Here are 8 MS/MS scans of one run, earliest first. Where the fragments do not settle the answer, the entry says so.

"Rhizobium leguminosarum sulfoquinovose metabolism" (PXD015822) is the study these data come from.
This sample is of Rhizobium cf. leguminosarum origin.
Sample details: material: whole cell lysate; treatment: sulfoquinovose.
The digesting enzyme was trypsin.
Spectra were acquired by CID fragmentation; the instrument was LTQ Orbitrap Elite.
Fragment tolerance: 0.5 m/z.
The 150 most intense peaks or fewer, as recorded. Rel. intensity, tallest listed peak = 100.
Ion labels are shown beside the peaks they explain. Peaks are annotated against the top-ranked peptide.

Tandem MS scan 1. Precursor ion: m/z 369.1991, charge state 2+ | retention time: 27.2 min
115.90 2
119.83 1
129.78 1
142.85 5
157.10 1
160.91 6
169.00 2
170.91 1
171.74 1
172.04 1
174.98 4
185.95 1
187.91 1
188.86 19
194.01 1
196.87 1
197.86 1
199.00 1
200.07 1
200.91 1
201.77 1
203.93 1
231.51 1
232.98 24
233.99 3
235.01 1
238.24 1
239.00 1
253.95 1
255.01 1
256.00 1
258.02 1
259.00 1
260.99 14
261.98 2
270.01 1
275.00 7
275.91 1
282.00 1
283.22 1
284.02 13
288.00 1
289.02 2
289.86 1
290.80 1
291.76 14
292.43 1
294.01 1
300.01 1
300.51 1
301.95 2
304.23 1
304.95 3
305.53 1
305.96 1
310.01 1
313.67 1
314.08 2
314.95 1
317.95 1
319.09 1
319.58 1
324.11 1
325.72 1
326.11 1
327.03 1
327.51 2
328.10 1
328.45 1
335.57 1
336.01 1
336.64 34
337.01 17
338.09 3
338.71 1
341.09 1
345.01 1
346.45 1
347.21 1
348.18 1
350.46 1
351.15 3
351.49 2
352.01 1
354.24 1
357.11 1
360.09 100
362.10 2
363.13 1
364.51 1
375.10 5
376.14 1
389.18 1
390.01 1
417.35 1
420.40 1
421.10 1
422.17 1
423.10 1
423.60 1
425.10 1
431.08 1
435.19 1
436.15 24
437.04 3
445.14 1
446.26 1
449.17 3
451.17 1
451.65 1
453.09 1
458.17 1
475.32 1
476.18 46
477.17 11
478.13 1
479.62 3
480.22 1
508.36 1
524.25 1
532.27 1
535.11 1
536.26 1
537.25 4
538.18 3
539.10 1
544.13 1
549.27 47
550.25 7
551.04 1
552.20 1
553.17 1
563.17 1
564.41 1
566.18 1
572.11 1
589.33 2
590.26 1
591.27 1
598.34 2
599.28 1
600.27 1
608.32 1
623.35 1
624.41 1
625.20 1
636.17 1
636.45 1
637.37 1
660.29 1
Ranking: not identified

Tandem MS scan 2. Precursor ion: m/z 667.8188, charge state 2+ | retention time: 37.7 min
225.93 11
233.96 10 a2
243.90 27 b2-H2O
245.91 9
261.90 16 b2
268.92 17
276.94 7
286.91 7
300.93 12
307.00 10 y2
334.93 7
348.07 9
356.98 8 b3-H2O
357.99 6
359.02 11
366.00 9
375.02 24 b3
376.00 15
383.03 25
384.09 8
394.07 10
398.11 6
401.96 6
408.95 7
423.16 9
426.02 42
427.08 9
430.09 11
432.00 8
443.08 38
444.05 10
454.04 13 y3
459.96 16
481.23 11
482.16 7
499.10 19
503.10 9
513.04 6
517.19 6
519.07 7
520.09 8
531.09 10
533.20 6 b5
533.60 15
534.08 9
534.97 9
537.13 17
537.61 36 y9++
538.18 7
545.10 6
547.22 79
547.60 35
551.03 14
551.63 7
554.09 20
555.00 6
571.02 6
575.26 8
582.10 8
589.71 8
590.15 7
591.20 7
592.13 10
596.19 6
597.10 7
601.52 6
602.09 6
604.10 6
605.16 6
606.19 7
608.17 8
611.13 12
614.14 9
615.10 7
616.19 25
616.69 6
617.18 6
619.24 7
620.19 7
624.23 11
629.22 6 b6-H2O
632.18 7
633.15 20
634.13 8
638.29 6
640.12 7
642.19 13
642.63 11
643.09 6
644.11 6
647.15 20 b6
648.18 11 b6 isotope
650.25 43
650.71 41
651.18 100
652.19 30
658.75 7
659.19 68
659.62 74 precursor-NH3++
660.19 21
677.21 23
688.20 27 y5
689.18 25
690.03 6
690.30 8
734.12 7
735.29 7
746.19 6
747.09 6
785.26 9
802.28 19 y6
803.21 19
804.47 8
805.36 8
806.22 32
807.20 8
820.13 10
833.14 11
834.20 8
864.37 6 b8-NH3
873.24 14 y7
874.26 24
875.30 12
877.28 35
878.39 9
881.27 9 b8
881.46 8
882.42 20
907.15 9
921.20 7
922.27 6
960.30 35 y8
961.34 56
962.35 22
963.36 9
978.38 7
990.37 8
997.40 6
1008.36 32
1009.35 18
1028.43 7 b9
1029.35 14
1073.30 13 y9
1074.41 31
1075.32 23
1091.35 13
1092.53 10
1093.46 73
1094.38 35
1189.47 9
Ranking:
- NFLSANPHFC(cam)K: 85%
Modified residues: carbamidomethylation on C10; Formula: C60H87N17O16S

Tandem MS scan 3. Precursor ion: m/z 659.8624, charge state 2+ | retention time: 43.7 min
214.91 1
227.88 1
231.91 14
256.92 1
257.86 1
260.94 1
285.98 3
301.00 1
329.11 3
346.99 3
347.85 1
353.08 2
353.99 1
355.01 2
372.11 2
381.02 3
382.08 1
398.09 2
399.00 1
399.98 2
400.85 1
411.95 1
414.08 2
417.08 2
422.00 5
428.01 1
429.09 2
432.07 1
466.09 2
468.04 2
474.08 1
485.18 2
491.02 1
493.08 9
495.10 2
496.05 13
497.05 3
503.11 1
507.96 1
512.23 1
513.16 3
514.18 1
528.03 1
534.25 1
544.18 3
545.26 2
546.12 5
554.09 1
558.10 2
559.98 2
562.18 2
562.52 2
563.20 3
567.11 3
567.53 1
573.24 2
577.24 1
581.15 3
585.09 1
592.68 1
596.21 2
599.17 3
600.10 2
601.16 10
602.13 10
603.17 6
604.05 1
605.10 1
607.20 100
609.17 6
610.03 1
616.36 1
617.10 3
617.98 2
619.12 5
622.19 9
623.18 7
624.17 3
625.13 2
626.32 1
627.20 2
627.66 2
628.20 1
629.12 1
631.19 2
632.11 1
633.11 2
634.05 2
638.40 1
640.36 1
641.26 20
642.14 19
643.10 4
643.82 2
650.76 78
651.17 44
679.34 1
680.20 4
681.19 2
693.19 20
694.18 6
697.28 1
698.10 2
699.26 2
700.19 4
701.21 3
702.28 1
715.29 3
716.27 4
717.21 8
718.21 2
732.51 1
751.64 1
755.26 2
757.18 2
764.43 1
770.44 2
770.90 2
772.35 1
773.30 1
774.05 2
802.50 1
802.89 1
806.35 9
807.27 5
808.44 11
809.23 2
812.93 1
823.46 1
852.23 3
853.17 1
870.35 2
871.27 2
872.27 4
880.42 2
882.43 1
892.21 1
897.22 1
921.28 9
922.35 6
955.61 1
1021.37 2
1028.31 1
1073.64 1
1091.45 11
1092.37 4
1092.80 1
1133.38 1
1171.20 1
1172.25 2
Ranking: no reliable match

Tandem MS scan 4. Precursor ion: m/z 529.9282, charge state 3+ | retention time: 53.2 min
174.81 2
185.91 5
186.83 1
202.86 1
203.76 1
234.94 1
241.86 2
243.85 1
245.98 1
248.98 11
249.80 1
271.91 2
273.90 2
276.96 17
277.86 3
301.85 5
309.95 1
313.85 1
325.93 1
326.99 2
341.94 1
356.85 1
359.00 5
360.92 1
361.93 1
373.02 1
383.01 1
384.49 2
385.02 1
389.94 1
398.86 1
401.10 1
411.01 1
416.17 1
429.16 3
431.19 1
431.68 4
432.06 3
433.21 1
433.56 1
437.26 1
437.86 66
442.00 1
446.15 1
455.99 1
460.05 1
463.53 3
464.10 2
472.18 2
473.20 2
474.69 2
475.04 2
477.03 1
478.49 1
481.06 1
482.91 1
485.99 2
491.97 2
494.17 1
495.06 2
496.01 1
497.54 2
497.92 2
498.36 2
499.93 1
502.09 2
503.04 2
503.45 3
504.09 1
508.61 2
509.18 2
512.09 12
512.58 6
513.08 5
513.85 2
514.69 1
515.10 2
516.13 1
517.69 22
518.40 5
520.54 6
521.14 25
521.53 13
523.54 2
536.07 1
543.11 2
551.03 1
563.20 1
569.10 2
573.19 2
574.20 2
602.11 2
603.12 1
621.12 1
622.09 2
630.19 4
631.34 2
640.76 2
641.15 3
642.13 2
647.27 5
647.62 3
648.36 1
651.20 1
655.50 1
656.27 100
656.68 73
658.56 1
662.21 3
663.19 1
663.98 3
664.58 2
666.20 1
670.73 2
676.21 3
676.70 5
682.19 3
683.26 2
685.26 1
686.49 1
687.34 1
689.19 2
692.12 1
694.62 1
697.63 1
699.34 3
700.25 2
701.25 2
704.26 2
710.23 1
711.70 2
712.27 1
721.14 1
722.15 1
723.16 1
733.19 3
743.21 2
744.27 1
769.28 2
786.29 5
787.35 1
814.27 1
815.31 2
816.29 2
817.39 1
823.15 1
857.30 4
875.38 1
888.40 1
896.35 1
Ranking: unidentified

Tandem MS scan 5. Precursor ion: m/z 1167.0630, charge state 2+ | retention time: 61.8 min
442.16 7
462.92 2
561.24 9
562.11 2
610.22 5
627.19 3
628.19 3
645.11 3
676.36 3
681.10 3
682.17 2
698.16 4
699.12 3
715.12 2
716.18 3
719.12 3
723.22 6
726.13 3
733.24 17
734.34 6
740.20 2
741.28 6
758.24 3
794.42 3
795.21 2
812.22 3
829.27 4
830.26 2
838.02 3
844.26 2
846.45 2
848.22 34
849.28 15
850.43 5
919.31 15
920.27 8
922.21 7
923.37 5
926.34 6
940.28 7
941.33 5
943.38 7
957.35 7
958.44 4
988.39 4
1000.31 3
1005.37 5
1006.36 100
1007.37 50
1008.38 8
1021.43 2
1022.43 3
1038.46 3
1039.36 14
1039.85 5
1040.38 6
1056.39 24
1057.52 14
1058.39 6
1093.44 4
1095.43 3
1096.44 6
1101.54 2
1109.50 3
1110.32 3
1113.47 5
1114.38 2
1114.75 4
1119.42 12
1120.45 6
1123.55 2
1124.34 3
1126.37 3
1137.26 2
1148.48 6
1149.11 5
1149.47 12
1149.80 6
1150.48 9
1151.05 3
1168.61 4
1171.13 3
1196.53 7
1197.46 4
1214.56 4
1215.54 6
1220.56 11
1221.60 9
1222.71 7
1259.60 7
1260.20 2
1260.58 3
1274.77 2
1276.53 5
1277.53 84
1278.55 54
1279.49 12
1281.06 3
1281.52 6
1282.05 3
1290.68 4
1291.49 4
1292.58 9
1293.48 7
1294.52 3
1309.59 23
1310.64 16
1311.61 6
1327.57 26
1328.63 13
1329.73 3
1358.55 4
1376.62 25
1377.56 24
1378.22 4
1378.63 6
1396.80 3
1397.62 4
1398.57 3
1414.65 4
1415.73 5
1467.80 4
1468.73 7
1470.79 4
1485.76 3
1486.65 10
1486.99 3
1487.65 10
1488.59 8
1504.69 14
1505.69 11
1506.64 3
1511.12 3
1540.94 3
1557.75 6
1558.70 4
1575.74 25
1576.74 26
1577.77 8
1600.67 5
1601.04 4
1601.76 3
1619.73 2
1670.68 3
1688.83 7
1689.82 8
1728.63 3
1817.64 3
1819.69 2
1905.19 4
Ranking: unassigned

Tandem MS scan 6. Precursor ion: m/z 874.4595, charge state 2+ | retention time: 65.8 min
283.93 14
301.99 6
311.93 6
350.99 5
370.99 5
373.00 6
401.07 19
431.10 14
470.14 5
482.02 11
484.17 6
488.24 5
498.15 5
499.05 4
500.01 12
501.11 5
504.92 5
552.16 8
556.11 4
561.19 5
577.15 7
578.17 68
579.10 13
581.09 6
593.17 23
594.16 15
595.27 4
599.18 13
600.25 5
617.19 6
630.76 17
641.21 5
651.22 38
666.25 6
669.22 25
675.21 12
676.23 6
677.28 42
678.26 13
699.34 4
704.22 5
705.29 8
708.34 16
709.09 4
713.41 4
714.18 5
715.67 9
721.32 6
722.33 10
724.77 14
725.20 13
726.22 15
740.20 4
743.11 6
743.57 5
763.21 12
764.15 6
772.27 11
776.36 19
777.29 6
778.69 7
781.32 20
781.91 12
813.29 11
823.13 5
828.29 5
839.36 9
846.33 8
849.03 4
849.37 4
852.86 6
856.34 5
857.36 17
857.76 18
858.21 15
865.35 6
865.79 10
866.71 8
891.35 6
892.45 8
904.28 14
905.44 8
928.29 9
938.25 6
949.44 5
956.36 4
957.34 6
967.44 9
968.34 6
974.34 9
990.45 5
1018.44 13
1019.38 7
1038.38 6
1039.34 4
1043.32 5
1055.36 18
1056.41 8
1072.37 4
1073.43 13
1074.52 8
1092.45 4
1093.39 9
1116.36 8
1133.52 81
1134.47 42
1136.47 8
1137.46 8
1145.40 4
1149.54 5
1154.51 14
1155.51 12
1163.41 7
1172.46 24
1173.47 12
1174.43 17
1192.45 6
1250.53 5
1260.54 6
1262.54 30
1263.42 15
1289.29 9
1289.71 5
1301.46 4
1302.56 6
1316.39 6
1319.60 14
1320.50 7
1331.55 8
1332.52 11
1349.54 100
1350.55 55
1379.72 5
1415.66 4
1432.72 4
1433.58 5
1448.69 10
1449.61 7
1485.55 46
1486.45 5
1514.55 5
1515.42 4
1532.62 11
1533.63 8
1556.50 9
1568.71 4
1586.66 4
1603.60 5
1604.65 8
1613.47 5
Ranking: unidentified

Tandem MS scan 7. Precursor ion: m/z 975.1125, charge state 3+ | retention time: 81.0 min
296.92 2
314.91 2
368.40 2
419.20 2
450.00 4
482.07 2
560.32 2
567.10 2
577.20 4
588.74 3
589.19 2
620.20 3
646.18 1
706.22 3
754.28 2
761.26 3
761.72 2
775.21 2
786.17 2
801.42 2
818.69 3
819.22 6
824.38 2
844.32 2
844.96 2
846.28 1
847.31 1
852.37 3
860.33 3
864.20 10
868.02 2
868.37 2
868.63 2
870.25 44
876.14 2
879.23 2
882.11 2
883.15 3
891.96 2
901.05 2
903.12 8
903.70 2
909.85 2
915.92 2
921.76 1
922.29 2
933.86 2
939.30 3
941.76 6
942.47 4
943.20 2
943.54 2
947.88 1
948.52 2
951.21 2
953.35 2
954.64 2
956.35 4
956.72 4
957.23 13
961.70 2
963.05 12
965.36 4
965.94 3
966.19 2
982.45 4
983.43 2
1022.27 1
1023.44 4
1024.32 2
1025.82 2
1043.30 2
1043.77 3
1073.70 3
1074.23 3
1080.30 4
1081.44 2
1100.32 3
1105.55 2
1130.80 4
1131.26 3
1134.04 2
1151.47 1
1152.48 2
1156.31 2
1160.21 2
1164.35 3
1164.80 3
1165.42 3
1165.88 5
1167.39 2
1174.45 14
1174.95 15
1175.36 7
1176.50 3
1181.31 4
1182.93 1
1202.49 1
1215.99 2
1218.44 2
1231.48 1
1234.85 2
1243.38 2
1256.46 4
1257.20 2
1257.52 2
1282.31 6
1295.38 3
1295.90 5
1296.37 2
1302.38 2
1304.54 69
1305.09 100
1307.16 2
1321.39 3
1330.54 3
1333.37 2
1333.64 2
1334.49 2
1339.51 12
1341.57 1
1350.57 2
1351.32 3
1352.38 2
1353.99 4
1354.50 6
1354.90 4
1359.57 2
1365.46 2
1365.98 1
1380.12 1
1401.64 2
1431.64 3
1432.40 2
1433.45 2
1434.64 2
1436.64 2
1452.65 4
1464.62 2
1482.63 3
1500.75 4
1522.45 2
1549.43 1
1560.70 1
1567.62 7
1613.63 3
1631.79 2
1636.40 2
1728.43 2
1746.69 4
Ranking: none found

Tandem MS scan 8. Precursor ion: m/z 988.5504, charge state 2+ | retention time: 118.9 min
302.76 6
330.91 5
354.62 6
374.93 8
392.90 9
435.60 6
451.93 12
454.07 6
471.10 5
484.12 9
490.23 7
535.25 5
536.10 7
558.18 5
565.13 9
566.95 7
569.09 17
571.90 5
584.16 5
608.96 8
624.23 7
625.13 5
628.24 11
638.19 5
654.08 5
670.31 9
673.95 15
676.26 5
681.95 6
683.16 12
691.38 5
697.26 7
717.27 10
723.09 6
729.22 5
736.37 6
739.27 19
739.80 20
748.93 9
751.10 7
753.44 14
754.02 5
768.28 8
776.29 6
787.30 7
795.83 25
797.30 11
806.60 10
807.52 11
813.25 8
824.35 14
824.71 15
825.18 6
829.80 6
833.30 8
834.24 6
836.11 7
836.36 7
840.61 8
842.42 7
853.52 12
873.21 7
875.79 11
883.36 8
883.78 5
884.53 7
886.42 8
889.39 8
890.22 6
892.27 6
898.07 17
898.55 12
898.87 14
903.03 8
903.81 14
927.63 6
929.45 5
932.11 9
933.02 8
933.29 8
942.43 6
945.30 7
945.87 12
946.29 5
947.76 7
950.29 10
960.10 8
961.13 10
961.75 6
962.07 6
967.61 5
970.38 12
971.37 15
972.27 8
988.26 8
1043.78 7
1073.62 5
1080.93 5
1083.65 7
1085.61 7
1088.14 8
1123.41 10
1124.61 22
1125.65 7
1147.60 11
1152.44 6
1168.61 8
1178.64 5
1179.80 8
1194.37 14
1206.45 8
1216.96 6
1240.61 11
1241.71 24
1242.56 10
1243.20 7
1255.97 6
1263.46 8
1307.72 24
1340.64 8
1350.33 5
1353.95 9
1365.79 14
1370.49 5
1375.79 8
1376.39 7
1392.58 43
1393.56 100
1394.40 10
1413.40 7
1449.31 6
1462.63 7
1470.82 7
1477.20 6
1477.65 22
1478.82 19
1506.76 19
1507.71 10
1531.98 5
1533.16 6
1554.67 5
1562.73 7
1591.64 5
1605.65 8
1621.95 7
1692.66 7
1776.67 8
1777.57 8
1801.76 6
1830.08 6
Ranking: no peptide assigned